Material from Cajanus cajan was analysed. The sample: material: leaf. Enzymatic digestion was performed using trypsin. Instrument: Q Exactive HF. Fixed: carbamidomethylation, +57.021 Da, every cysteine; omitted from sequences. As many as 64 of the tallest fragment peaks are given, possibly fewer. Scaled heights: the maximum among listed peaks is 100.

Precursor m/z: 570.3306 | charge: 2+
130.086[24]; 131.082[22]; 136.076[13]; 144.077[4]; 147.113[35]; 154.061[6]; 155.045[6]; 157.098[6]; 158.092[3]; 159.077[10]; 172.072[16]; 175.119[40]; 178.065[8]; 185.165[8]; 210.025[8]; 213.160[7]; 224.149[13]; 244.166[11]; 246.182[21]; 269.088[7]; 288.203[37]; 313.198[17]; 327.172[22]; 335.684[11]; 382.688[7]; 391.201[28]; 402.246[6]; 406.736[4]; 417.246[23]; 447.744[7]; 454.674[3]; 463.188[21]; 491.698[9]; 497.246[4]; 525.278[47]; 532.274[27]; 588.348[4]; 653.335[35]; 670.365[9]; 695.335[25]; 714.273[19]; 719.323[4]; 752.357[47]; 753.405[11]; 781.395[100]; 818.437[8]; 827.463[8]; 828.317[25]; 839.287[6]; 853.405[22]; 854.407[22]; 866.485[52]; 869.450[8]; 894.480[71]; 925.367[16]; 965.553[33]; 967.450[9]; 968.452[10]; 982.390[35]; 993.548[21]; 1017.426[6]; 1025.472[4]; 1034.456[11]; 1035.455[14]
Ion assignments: 781.395 b7; 894.480 b8; 866.485 a8; 525.278 b5; 653.335 b6; 147.113 y1; 965.553 y8-18; 391.201 b7(2+); 130.086 y1-17; 327.172 b6(2+); 993.548 b9; 246.182 y2; 313.198 b3; 753.405 a7; 827.463 y7; 185.165 int(LV-28); 213.160 int(LV); 382.688 b7-17(2+); 447.744 b8(2+); 157.098 b2; 497.246 int(RPDQ)
Candidate: GVRPDQQLVK
Probability: 99%
Molecular formula: C49H86N16O15; Precursor mass error: +0.7 ppm; Matched intensity: 48%; Protein match: signal-recognition-particle GTPase (KK1_010379, A0A151TVS0); Measured neutral mass: 1138.647 Da; Residues whose order the peaks leave open: G1-V2, P4-D5
Another precursor seems to contribute: NGNTGYDEIR [z=2] - 172.072 b2; 175.119 y1; 288.203 y2; 417.246 y3; 532.274 y4; 695.335 y5; 752.357 y6; 853.405 y7; 967.450 y8